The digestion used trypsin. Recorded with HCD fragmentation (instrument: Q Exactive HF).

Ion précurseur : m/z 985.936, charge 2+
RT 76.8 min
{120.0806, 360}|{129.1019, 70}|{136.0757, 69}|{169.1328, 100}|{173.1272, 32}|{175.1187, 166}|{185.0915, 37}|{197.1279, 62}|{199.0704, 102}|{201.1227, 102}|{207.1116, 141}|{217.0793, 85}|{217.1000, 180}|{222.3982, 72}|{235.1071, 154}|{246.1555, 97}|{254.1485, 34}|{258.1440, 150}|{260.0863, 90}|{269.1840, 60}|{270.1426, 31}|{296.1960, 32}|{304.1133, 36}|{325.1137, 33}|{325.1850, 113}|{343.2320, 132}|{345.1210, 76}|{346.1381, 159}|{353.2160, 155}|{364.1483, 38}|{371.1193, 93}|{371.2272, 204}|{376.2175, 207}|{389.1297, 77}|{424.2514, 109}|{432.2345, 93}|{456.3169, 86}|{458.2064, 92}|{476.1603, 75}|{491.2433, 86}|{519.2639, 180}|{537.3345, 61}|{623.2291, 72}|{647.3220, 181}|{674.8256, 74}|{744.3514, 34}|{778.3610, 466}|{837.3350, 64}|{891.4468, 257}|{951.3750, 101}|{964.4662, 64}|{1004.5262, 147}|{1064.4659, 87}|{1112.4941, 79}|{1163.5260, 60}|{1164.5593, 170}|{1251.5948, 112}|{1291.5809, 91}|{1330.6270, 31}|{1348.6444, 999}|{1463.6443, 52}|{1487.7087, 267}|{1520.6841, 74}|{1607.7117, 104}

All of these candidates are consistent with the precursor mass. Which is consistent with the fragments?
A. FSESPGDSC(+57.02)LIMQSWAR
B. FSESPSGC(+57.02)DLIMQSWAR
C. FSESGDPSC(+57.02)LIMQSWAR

Chosen: C (FSESGDPSC(+57.02)LIMQSWAR). Matches among the b and y ions: 14 for A, 12 for B and 17 for C.

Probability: 0.99
Interpreted peaks: y(1) = 175.12, y(2) = 246.16, y(3) = 432.23, y(4) = 519.26, y(5) = 647.32, y(6) = 778.36, y(7) = 891.45, y(8) = 1004.53, y(9) = 1164.56, y(10) = 1251.59, y(11) = 1348.64, y(11)++ = 674.83, y(13) = 1520.68, y(14) = 1607.71, b(2) = 235.11, b(3) = 364.15, b(6) = 623.23, y(11)-H2O = 1330.63, b(2)-H2O = 217.10, b(3)-H2O = 346.14, a(2) = 207.11, int. PS = 185.09, int. SE-H2O = 199.07, int. SE = 217.08, int. SGD = 260.09, int. SES = 304.11, int. PSC(+57.02) = 345.12, int. ESGD = 389.13, int. PSC(+57.02)L = 458.21, immonium F = 120.08